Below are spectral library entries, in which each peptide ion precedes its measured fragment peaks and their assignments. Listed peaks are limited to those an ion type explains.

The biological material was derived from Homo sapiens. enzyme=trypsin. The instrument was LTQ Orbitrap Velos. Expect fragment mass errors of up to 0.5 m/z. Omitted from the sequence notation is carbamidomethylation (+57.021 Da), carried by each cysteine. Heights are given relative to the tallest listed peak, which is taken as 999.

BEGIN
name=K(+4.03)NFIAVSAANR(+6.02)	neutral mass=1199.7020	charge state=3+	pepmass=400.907
262.48 : 912 [y5++],
295.02 : 184 [y2],
312.15 : 279 [y6++],
338.86 : 950 [y7-H2O++ or b6++],
366.19 : 981 [y3],
382.47 : 661 [b7++],
409.18 : 516 [b8-H2O++],
418.06 : 364 [b8++],
437.23 : 444 [y4],
453.85 : 187 [b9++],
524.27 : 999 [y5],
578.31 : 801 [b5],
605.31 : 121 [y6-H2O],
623.37 : 81 [y6],
676.36 : 200 [y7-H2O],
677.39 : 524 [b6],
746.47 : 145 [b7-H2O]
END
Probability correct: 99%

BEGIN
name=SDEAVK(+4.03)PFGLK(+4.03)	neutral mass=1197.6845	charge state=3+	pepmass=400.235
175.00 : 59 [a2],
202.99 : 160 [b2],
332.05 : 49 [b3],
349.07 : 86 [y6++],
385.09 : 44 [b4-H2O],
434.29 : 401 [y8++],
484.13 : 20 [b5-H2O],
489.84 : 194 [y9-H2O++],
498.91 : 999 [y9++],
502.15 : 35 [b5],
556.32 : 194 [y10++],
565.31 : 127 [y5],
566.30 : 41 [y5 isotope]
END
Probability correct: 99%